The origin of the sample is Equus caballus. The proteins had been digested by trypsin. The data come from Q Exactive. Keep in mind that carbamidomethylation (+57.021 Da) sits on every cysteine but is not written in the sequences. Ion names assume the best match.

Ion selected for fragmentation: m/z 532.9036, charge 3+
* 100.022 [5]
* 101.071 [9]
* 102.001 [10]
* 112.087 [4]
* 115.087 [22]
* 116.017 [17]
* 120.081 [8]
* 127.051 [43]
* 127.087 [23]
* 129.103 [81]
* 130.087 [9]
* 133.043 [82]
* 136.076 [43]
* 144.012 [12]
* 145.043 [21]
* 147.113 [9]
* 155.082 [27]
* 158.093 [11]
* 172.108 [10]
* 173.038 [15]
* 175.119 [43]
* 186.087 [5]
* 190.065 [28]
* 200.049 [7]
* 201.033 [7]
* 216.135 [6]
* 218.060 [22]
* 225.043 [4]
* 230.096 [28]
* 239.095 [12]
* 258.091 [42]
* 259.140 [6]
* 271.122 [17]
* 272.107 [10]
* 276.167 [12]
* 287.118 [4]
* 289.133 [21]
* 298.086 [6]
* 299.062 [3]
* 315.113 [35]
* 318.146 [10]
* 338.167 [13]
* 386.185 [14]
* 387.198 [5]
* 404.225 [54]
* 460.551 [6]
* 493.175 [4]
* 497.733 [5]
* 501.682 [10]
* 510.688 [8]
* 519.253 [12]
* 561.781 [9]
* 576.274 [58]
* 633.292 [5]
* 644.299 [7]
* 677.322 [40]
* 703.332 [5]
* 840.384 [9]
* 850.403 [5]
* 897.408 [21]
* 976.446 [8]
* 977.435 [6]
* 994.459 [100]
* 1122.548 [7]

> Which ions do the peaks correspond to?
101.071 (immonium Q) | 112.087 (immonium R-NH3) | 127.087 (internal GP-CO) | 133.043 (a1) | 136.076 (immonium Y) | 155.082 (internal GP) | 158.093 (y1-NH3) | 175.119 (y1) | 190.065 (a2) | 200.049 (b2-H2O) | 218.060 (b2) | 230.096 (internal PC-CO) | 258.091 (internal PC) | 259.140 (y2-NH3) | 276.167 (y2) | 287.118 (a3) | 289.133 (internal CK) | 315.113 (b3) | 318.146 (internal PGY) | 386.185 (internal PCK) | 387.198 (y3-NH3) | 404.225 (y3) | 460.551 (y12^3) | 497.733 (y9^2) | 519.253 (y4) | 561.781 (y10^2) | 576.274 (y5) | 677.322 (y6) | 840.384 (y7) | 897.408 (y8) | 976.446 (y9-H2O) | 977.435 (y9-NH3) | 994.459 (y9) | 1122.548 (y10)

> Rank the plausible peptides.
* CGPCKPGYTGDQTR [99%]